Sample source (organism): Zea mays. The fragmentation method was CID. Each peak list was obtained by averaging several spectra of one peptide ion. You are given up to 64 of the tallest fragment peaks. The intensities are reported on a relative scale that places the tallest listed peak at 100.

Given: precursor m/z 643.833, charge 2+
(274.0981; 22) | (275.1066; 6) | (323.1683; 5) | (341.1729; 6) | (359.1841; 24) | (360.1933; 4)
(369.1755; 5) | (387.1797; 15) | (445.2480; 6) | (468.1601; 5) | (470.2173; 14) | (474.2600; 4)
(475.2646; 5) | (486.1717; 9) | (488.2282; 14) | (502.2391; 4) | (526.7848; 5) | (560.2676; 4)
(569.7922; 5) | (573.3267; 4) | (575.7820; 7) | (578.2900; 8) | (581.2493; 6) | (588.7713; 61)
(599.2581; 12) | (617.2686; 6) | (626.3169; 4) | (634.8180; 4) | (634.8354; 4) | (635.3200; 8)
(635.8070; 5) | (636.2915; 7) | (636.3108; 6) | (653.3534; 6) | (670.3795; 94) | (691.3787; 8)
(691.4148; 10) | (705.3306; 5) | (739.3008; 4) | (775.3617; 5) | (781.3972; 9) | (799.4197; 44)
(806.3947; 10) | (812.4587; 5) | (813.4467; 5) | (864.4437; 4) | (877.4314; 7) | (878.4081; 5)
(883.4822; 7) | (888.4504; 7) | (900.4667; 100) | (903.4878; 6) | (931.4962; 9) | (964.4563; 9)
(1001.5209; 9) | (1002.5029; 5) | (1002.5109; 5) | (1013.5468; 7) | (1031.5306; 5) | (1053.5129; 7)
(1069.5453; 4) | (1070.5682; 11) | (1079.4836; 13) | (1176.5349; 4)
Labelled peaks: y_8 (900.47); y_6 (670.38); y_7 (799.42); a_4 (359.18); b_3 (274.10); b_4 (387.18); b_5-H2O (470.22); b_5 (488.23); b_6-H2O (599.26); y_10 (1070.57); y_9 (1013.55); y_6-NH3 (653.35); b_6 (617.27); b_3+i (275.11); b_4-H2O (369.18); y_10-H2O²⁺ (526.78); y_5 (573.33); precursor-H2O²⁺ (634.82); a_4+i (360.19); y_4 (474.26)
Plausible peptides: {"TDGITEPVDLAR": "99%"}
Explained intensity: 55%
Bonds covered: 7 of 11
Order not shown by the fragments: T1-D2, D9-R12